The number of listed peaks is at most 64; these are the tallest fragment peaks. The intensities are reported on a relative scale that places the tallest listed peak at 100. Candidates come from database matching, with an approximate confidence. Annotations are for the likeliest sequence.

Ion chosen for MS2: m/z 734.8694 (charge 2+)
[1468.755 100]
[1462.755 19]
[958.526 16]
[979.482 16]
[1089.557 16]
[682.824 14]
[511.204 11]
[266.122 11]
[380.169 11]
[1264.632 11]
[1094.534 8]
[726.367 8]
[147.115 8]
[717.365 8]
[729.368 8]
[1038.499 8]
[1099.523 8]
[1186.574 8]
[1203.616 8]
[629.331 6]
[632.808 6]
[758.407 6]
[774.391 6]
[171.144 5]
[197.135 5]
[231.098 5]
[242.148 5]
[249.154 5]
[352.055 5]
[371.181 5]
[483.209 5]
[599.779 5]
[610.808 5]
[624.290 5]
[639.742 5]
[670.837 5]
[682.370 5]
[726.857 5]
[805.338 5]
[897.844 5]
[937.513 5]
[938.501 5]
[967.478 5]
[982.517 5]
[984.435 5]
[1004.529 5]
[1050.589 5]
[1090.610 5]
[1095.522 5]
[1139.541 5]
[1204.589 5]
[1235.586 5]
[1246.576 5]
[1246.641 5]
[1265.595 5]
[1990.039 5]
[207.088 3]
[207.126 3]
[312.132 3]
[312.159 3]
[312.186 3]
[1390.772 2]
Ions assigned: 147.12 is y(1), 958.53 is y(9), 1089.56 is y(10), 1203.62 is y(11), 670.84 is y(12)++, 266.12 is b(3), 380.17 is b(4), 511.20 is b(5), 624.29 is b(6), 1235.59 is b(12), 1186.57 is y(11)-NH3, 483.21 is a(5), 726.37 is parent-NH3++
Likeliest peptide: GAHNMIANLQANSK (firm)
Mods: none
Elemental formula: C60H101N21O20S
Precursor error: -0.7 ppm
Matched intensity: 23%
Neutral mass: 1467.724 Da

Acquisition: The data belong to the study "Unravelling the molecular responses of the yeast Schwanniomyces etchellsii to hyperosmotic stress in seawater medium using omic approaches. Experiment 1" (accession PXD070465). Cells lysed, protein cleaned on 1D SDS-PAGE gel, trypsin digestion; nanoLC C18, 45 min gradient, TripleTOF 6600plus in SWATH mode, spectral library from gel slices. Sample details: organism: Schwanniomyces etchellsii; strain: CECT 11406; material: yeast cells. Enzyme used for proteolysis: trypsin. For these measurements the instrument was TripleTOF 6600+.